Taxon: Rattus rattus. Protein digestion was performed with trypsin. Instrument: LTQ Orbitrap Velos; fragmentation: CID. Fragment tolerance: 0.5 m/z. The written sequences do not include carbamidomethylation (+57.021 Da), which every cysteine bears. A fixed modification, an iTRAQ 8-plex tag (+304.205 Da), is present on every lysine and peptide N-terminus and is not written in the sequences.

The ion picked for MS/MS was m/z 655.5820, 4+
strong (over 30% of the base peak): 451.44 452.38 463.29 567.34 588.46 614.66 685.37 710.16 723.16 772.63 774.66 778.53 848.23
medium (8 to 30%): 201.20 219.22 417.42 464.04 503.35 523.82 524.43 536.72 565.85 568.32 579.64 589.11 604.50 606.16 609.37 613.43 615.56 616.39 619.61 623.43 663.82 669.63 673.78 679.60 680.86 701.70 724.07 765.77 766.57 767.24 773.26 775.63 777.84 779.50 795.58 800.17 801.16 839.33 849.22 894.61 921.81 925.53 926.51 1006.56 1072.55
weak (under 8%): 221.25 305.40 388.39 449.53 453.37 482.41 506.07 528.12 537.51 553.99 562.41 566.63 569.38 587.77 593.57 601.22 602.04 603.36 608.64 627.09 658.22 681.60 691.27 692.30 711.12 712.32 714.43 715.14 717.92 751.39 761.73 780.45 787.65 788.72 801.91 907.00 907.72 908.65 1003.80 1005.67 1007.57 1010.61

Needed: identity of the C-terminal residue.
It is lysine (K).

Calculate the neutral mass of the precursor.
2618.299 Da, which is the difference m/z − 1.00728 multiplied by 4.

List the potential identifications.
1. M[Oxidation]DPNFM[Oxidation]ENEEKYK, probability 0.99

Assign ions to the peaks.
y1+ at 451.44 | y4++ at 588.46 | y6++ at 710.16 | y7++ at 774.66 | y8++ at 848.23 | y9++ at 921.81 | y11+++ at 685.37 | b2+ at 567.34 | b4+ at 778.53 | b5+ at 925.53 | b5++ at 463.29 | b6+ at 1072.55 | b9++ at 723.16 | b2+ isotope at 568.32 | b4+ isotope at 779.50 | b5+ isotope at 926.51

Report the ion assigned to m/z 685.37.
Ion: y11+++. m/z: 685.37. Corresponds to the last 11 residues (PNFMENEEKYK), charge 3+.

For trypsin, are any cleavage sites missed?
The missed-cleavage count is 1, with no cut after K11.